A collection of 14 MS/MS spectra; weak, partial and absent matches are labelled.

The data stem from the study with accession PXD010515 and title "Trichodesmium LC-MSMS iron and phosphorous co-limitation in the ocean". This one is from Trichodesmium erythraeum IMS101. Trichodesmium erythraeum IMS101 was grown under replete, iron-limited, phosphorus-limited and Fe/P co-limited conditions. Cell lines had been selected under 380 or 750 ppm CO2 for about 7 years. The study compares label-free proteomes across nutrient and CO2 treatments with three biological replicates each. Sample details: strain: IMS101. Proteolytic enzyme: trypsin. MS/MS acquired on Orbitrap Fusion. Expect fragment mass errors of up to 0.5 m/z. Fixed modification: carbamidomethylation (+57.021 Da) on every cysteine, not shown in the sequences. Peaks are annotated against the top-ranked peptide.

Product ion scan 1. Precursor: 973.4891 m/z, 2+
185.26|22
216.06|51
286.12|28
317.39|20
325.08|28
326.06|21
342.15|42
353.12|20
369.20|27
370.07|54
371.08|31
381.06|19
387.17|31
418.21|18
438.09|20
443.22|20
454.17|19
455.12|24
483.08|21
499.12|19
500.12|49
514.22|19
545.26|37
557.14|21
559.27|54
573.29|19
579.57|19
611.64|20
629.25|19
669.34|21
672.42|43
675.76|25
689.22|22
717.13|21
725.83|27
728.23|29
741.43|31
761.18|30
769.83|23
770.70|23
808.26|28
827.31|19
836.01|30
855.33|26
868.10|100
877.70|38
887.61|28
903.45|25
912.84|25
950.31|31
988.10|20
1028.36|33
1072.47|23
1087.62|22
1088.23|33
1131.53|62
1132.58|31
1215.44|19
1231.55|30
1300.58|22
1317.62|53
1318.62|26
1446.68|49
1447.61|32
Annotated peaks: [(1131.53, "y10+"), (559.27, "y5+"), (370.07, "b4-NH3+"), (1317.62, "y12+"), (216.06, "b2+"), (500.12, "b5+"), (1446.68, "y13+"), (672.42, "y6+"), (1447.61, "y13+ 13C"), (387.17, "b4+"), (1132.58, "y10+ 13C"), (369.20, "b4-H2O+"), (1318.62, "y12+ 13C"), (1300.58, "y12-NH3+"), (483.08, "b5-NH3+"), (629.25, "b6+")]
Leading candidate: TNGNIESVNDTEIIEGIK
ID confidence: 90%
Elemental formula: C81H136N22O33; Mass error: -0.2 ppm; Share of listed intensity explained: 33%; Order taken from the database: T1-N2, G3-N4, S7-V8, N9-E12, I14-K18

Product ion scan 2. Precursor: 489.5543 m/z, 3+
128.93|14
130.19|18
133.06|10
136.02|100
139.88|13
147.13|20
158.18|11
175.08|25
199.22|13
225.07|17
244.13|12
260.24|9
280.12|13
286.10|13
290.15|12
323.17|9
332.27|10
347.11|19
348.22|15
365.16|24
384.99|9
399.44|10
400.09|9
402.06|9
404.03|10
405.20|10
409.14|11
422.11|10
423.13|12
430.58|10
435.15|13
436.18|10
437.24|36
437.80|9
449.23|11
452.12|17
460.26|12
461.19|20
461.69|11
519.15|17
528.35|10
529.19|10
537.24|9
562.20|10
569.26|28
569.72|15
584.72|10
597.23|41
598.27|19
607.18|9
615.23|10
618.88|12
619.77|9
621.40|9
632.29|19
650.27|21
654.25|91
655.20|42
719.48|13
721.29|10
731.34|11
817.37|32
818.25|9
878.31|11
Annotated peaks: [(136.02, "imm. Y"), (654.25, "y5+"), (655.20, "y5+ 13C"), (597.23, "y4+"), (437.24, "y3+"), (817.37, "y6+"), (175.08, "y1+"), (365.16, "b3+"), (650.27, "b6+"), (632.29, "b6-H2O+"), (598.27, "y4+ 13C"), (347.11, "b3-H2O+"), (452.12, "b4+"), (435.15, "b4-NH3+"), (290.15, "y2+"), (409.14, "y6++"), (818.25, "y6+ 13C")]
Leading candidate: NLHSPTYGCFDR
ID confidence: 99%
Elemental formula: C63H91N19O20S; Mass error: +0.2 ppm; Share of listed intensity explained: 48%; Order taken from the database: N1-H3, P5-T6

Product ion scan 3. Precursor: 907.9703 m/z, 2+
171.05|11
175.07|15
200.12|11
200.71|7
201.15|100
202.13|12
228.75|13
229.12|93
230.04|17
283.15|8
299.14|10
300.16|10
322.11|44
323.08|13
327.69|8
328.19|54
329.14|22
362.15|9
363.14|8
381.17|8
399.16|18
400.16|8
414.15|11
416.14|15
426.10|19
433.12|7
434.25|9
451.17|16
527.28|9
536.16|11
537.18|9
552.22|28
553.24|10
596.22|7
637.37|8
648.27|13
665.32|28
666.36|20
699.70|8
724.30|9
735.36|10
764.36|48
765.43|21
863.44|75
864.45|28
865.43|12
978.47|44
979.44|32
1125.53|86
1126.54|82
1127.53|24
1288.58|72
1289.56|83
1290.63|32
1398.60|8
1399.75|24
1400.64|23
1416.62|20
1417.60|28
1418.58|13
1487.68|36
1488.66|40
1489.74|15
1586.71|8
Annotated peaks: [(201.15, "a2+"), (229.12, "b2+"), (1125.53, "y9+"), (863.44, "y7+"), (1288.58, "y10+"), (328.19, "b3+"), (764.36, "y6+"), (322.11, "y2+"), (978.47, "y8+"), (1488.66, "y12+ 13C"), (1487.68, "y12+"), (979.44, "y8+ 13C"), (665.32, "y5+"), (864.45, "y7+ 13C"), (552.22, "y4+"), (765.43, "y6+ 13C"), (1416.62, "y11+"), (399.16, "b4+"), (451.17, "y3+"), (175.07, "y1+"), (648.27, "y5-NH3+"), (735.36, "y12-H2O++"), (553.24, "y4+ 13C"), (527.28, "b5+"), (1398.60, "y11-H2O+"), (1586.71, "y13+"), (381.17, "b4-H2O+"), (433.12, "y3-H2O+")]
Leading candidate: DIVAQYFDVVLTEFR
ID confidence: 99%
Elemental formula: C85H127N19O25; Mass error: +0.5 ppm; Share of listed intensity explained: 61%; Order taken from the database: D1-I2

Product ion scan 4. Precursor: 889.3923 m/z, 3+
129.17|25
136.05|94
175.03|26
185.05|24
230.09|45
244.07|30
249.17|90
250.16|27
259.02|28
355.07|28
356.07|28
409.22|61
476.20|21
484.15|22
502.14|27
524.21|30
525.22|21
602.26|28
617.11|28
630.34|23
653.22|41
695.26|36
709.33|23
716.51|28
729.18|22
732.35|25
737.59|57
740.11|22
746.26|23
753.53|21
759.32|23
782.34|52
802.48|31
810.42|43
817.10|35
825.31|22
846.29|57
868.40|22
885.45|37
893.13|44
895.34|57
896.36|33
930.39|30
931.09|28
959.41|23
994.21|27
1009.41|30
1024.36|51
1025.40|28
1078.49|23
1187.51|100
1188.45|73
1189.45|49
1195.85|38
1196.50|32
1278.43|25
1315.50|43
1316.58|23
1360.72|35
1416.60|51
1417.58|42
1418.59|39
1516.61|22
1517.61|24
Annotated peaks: [(1187.51, "y9+"), (136.05, "imm. Y"), (249.17, "a2+"), (1188.45, "y9+ 13C"), (409.22, "y3+"), (895.34, "y7+"), (782.34, "y6+"), (1024.36, "y8+"), (1416.60, "y11+"), (1315.50, "y10+"), (1417.58, "y11+ 13C"), (653.22, "y5+"), (1195.85, "y19++"), (896.36, "y7+ 13C"), (1009.41, "y16++"), (524.21, "y4+"), (244.07, "y2-H2O+"), (1025.40, "y8+ 13C"), (259.02, "b2-H2O+"), (175.03, "y1+"), (746.26, "b6-H2O+"), (1316.58, "y10+ 13C"), (759.32, "y18+++"), (709.33, "y11++"), (740.11, "b12++")]
Leading candidate: IYDEENEEEVTKYELEEDFSR
ID confidence: 99%
Elemental formula: C115H168N26O47; Mass error: -0.2 ppm; Share of listed intensity explained: 48%; Order taken from the database: I1-Y2, N6-V10, F19-S20

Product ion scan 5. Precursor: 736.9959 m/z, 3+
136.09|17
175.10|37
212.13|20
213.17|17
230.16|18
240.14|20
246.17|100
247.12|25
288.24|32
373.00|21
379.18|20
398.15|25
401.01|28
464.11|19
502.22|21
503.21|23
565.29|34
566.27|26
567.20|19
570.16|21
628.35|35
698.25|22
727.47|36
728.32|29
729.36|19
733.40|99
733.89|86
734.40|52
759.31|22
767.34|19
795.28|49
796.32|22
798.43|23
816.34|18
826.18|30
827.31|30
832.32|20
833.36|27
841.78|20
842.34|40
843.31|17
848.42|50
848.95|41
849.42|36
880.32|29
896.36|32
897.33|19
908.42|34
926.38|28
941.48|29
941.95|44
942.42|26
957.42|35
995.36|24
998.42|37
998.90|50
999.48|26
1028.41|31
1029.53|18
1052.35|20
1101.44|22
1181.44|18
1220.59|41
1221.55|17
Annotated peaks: [(246.17, "a3+"), (795.28, "b7+"), (842.34, "y7+"), (175.10, "y1+"), (957.42, "y8+"), (565.29, "y5+"), (908.42, "b8+"), (1028.41, "y9+"), (728.32, "y6+"), (833.36, "y15++"), (398.15, "b7++"), (995.36, "b9+"), (796.32, "b7+ 13C"), (1052.35, "b10+"), (379.18, "y3+"), (767.34, "a7+"), (1029.53, "y9+ 13C"), (1181.44, "b11+"), (843.31, "y7+ 13C"), (136.09, "imm. Y")]
Leading candidate: SADRDSYLSGEADNYSVGFR
ID confidence: 99%
Elemental formula: C93H137N27O36; Mass error: -2.8 ppm; Share of listed intensity explained: 31%; Order taken from the database: S1-D5, S6-Y7, S16-V17, G18-F19

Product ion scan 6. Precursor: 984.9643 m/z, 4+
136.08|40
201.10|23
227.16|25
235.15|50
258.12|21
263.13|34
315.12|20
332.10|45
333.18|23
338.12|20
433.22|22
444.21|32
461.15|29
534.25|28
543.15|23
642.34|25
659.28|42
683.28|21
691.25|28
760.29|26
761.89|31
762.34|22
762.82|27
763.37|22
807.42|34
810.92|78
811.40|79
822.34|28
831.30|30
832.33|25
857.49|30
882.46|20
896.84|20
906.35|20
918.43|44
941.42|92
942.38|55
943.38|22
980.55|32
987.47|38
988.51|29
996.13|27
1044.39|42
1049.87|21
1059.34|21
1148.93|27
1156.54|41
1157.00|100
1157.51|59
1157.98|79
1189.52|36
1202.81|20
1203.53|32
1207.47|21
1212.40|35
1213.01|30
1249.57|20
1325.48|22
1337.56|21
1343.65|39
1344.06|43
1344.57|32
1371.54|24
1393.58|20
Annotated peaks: [(1157.00, "y20++"), (941.42, "y8+"), (811.40, "y14++"), (942.38, "y8+ 13C"), (235.15, "a2+"), (918.43, "y16++"), (136.08, "imm. Y"), (987.47, "y17++"), (263.13, "b2+"), (980.55, "p-H2O++++"), (761.89, "y13++"), (822.34, "b7+"), (534.25, "y5+"), (433.22, "y4+"), (258.12, "y2-NH3+"), (1249.57, "y11+")]
Leading candidate: VYCNGEVVMTVGSTQPEIHVDVWSGNHPYFTGTQK
ID confidence: 90%
Elemental formula: C174H258N46O55S2; Mass error: +0.9 ppm; Share of listed intensity explained: 33%; Order taken from the database: V1-Y2, C3-V7, V8-Q15, P16-I18, V20-D21, W23-S24, G25-H27, P28-F30, G32-K35

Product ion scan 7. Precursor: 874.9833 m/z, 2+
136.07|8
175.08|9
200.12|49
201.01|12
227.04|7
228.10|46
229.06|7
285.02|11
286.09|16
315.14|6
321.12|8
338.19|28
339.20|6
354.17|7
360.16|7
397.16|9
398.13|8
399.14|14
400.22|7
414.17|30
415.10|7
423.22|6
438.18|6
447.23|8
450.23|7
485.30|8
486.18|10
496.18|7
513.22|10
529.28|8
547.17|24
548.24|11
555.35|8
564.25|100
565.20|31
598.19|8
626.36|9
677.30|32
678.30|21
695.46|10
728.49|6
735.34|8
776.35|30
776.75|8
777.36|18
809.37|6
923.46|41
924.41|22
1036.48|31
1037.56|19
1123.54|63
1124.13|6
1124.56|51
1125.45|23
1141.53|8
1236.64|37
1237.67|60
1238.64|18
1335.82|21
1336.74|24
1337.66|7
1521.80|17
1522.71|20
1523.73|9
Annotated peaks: [(564.25, "y4+"), (1123.54, "y9+"), (200.12, "a2+"), (228.10, "b2+"), (923.46, "y7+"), (1236.64, "y10+"), (677.30, "y5+"), (565.20, "y4+ 13C"), (1036.48, "y8+"), (776.35, "y6+"), (414.17, "b4+"), (338.19, "y2+"), (547.17, "y4-NH3+"), (924.41, "y7+ 13C"), (1335.82, "y11+"), (1522.71, "y13+ 13C"), (1037.56, "y8+ 13C"), (1521.80, "y13+"), (548.24, "y4-NH3+ 13C"), (285.02, "b3+"), (513.22, "b5+"), (695.46, "b7-H2O+"), (175.08, "y1+"), (626.36, "b6+"), (397.16, "b4-NH3+"), (485.30, "a5+"), (321.12, "y2-NH3+"), (136.07, "imm. Y"), (598.19, "a6+"), (496.18, "b5-NH3+"), (450.23, "y3-NH3+"), (415.10, "b4+ 13C"), (809.37, "b8-NH3+")]
Leading candidate: NIGEVLSLFVIPEYR
ID confidence: 99%
Elemental formula: C82H129N19O23; Mass error: +0.7 ppm; Share of listed intensity explained: 65%; Order taken from the database: N1-I2, P12-E13

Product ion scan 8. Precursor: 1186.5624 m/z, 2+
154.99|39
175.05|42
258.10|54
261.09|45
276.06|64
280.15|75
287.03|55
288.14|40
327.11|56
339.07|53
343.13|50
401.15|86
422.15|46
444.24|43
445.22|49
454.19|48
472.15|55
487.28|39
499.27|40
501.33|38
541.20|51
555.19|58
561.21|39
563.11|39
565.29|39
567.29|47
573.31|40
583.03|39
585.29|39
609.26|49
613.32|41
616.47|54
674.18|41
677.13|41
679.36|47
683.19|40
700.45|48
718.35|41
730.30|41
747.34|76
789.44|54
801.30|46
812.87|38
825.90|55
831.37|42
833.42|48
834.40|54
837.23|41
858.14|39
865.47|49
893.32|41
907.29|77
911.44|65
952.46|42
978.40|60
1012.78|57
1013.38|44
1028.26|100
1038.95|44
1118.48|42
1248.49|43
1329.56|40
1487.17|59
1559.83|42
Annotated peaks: [(747.34, "y7+"), (789.44, "b8+"), (445.22, "b4+"), (261.09, "b2+"), (501.33, "y5+")]
Leading candidate: IFPSSEAGASLMM[Oxidation]DTADMLAAVK
ID confidence: 30%
Other contenders: IFPSSEAGASLM[Oxidation]MDTADMLAAVK (25%); something unlisted (45%)

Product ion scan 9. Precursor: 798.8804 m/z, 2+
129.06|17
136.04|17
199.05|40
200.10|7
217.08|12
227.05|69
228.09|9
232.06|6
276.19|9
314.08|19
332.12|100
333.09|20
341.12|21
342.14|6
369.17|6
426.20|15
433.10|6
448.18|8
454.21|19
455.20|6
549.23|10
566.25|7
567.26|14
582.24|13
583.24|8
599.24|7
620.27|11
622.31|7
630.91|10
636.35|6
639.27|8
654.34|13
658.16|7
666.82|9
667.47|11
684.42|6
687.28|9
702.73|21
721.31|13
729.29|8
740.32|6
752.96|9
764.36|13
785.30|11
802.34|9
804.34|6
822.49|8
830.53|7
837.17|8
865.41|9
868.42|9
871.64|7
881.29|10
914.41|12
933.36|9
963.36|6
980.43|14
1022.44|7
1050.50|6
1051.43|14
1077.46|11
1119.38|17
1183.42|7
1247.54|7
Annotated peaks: [(332.12, "y3+"), (314.08, "y3-H2O+"), (136.04, "imm. Y"), (914.41, "b8+"), (217.08, "y2-H2O+"), (1077.46, "b9+"), (276.19, "b2+"), (868.42, "y8+"), (729.29, "b6+"), (1247.54, "b11-H2O+"), (599.24, "b5-NH3+"), (433.10, "y4+"), (963.36, "y9-H2O+"), (740.32, "y7+")]
Leading candidate: FKPENIQGYSTPES
ID confidence: 99%
Elemental formula: C71H105N17O25; Mass error: -0.3 ppm; Share of listed intensity explained: 27%; Order taken from the database: F1-K2, P3-I6, P12-S14

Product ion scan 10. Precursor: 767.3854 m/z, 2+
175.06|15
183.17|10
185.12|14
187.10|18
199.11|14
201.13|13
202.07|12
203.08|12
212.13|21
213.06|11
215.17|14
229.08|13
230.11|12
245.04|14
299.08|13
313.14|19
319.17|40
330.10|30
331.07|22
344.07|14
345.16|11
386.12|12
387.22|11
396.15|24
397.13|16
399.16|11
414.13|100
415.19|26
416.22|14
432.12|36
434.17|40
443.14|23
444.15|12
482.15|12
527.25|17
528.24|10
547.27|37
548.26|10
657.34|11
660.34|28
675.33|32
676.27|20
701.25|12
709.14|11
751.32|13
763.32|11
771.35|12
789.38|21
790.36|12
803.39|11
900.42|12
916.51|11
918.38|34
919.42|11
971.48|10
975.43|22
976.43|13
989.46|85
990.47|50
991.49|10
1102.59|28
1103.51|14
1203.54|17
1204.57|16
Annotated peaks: [(414.13, "b4-H2O+"), (989.46, "y9+"), (990.47, "y9+ 13C"), (319.17, "y3+"), (434.17, "y4+"), (547.27, "y5+"), (432.12, "b4+"), (918.38, "y8+"), (660.34, "y6+"), (1102.59, "y10+"), (331.07, "b3+"), (789.38, "y7+"), (313.14, "b3-H2O+"), (1203.54, "y11+"), (527.25, "b5-H2O+"), (175.06, "a2+"), (1103.51, "y10+ 13C"), (771.35, "y7-H2O+"), (900.42, "y8-H2O+"), (790.36, "y7+ 13C"), (203.08, "b2+"), (919.42, "y8+ 13C"), (548.26, "y5+ 13C"), (971.48, "y9-H2O+")]
Leading candidate: DSQTIAEELLDTAK
ID confidence: 99%
Elemental formula: C64H108N16O27; Mass error: -0.5 ppm; Share of listed intensity explained: 53%; Order taken from the database: D1-S2, T12-K14

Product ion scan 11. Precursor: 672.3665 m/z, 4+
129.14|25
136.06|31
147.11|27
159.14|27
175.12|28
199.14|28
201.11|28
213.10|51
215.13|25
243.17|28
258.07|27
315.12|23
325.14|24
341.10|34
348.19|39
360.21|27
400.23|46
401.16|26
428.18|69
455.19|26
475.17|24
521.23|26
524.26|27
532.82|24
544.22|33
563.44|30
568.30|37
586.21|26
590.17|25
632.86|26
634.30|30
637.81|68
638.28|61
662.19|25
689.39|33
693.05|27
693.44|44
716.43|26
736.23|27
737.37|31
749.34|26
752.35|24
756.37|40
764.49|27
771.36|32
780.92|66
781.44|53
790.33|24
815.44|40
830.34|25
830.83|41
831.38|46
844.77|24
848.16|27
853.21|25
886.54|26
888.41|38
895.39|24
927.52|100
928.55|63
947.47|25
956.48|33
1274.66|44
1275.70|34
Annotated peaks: [(927.52, "y9+"), (428.18, "b5+"), (637.81, "y12++"), (780.92, "y15++"), (928.55, "y9+ 13C"), (1274.66, "y12+"), (830.83, "y16++"), (1275.70, "y12+ 13C"), (956.48, "b10+"), (737.37, "y14++"), (258.07, "y2-H2O+"), (693.05, "y13-H2O++"), (147.11, "y1+"), (521.23, "y15+++"), (129.14, "b2+"), (532.82, "y10++"), (752.35, "b8-H2O+"), (315.12, "b4+")]
Leading candidate: AGADIIQTEGAVSAQPIHPGTLGLIEK
ID confidence: 90%
Elemental formula: C118H196N32O39; Mass error: +1.2 ppm; Share of listed intensity explained: 34%; Order taken from the database: A1-G2, A3-D4, I6-G10, A14-Q15, P16-I17, P19-E26

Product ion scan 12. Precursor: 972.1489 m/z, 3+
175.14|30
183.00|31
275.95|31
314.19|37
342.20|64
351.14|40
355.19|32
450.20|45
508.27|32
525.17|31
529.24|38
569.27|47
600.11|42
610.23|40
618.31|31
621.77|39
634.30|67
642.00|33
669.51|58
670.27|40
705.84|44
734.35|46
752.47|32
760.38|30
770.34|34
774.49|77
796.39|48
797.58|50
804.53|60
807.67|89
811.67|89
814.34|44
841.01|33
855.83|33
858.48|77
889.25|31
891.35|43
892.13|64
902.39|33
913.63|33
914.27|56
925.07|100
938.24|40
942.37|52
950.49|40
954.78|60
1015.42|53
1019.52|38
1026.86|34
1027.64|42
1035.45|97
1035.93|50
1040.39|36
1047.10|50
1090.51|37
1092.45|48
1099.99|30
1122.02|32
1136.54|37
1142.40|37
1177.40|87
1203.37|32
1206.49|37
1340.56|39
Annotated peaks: [(1035.45, "b19++"), (634.30, "y6+"), (342.20, "b3+"), (796.39, "b7+"), (450.20, "y4+"), (705.84, "b12++"), (814.34, "b14++"), (610.23, "b5+"), (351.14, "y3+"), (314.19, "a3+"), (770.34, "b13++"), (913.63, "b16++")]
Leading candidate: LVEMHADSREEIESAQAGDIVAIVGM[Oxidation]K
ID confidence: 90%
Elemental formula: C122H204N34O44S2; Mass error: +1.3 ppm; Share of listed intensity explained: 20%; Order taken from the database: L1-E3, M4-H5, A6-D7, S8-I12, A15-Q16, A17-D19, I20-V21, A22-I23, G25-K27

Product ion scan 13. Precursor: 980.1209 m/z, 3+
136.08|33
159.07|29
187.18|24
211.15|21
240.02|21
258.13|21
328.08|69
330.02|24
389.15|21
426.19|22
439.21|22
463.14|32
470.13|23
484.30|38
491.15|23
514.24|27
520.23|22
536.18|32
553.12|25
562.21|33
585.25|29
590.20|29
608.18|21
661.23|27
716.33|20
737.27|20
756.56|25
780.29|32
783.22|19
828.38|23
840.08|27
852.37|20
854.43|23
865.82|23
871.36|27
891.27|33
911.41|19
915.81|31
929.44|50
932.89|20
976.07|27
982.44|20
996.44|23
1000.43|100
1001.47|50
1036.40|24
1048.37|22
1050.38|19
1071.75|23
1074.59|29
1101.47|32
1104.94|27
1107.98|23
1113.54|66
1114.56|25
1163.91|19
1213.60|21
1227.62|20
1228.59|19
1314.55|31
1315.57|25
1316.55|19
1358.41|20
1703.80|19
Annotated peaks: [(1000.43, "y9+"), (1113.54, "y10+"), (1001.47, "y9+ 13C"), (929.44, "y8+"), (484.30, "y4+"), (891.27, "b7-NH3+"), (136.08, "imm. Y"), (780.29, "b6+"), (536.18, "b4+"), (159.07, "imm. W"), (585.25, "y5+"), (1114.56, "y10+ 13C"), (1036.40, "b8+"), (996.44, "b17-H2O++"), (828.38, "y7+"), (389.15, "b3+"), (982.44, "y9-H2O+"), (852.37, "y15++"), (911.41, "y8-H2O+")]
Leading candidate: AMWM[Oxidation]MLQQEAPDDYVIATNETHSIK
ID confidence: 45%
Other contenders: AMWMM[Oxidation]LQQEAPDDYVIATNETHSIK (40%)

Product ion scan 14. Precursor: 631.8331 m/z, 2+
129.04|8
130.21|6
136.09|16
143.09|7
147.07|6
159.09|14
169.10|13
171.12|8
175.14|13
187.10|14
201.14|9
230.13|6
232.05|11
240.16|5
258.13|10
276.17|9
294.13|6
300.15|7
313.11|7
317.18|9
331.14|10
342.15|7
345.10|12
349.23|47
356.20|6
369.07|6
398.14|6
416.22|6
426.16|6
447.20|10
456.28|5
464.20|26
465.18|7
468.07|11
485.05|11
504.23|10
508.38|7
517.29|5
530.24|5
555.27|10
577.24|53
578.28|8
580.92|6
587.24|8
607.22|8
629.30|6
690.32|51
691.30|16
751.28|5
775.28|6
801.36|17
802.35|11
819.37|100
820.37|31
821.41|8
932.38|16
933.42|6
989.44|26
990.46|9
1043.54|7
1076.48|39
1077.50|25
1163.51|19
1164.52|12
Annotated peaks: [(819.37, "y7+"), (577.24, "y5+"), (690.32, "y6+"), (349.23, "y3+"), (1076.48, "y10+"), (820.37, "y7+ 13C"), (989.44, "y9+"), (464.20, "y4+"), (1077.50, "y10+ 13C"), (1163.51, "y11+"), (801.36, "y7-H2O+"), (932.38, "y8+"), (691.30, "y6+ 13C"), (187.10, "b2+"), (159.09, "a2+"), (169.10, "b2-H2O+"), (175.14, "y1+"), (1164.52, "y11+ 13C"), (447.20, "y4-NH3+"), (331.14, "b4+"), (555.27, "b6-H2O+"), (990.46, "y9+ 13C"), (578.28, "y5+ 13C"), (465.18, "y4+ 13C"), (313.11, "b4-H2O+"), (426.16, "b5-H2O+"), (933.42, "y8+ 13C"), (416.22, "a5+")]
Leading candidate: VSSGIELLDSSR
ID confidence: 99%
Elemental formula: C52H91N15O21; Mass error: +0.2 ppm; Share of listed intensity explained: 69%; Order taken from the database: none